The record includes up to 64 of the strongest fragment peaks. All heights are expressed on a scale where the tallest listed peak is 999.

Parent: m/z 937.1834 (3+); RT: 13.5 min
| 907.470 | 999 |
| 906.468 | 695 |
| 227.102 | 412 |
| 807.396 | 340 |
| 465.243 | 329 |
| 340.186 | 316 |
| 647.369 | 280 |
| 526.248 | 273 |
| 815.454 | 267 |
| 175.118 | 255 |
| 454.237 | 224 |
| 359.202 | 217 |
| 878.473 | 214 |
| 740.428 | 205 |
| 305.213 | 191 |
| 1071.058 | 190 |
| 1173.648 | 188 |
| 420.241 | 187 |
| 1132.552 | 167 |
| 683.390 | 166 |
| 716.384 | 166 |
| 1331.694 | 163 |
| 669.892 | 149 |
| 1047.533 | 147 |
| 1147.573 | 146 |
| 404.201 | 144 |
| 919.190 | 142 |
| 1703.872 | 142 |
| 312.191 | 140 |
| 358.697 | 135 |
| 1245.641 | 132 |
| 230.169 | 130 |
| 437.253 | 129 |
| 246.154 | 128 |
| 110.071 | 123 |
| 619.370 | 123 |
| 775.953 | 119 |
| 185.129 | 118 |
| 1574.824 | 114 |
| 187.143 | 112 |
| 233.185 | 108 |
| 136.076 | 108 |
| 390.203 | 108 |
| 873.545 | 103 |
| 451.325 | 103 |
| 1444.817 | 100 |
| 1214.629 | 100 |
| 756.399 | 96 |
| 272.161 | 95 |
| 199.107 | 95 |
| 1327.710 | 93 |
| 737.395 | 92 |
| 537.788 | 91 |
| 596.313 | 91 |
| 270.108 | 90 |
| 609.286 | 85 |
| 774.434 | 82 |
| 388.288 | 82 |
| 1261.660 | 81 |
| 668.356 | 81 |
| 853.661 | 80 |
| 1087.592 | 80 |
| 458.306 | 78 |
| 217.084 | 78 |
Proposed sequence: [TMTpro]-C[Carbamidomethyl]PIK[TMTpro]EEIALTSGEWEVLAR
Confidence in the match: fairly confident, 90%
Alternatives: none
Formula: C113[13C]14H207N27[15N]4O37S
Calculated monoisotopic mass: 2808.5341 Da
Error: -2.0 ppm
Backbone bonds with an ion: 7 of 18
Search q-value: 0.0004
Order taken from the database: P2-E6, A8-L9, T10-E15, V16-L17
Assignments: {"175.118": "y1", "246.154": "y2", "305.213": "cleaved tag", "437.253": "a1", "458.306": "y4", "465.243": "b1", "683.390": "b6++", "756.399": "y6-NH3", "1147.573": "y10", "1331.694": "y12"}

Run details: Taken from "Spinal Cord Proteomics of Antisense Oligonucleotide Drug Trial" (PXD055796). Source species: Homo sapiens. Conditions of this sample: run type: fraction series; material: spinal cord tissue; extract: high-pH reversed-phase peptide fraction; fraction: 86. enzyme=trypsin. Run on Orbitrap Astral, fragmented with HCD.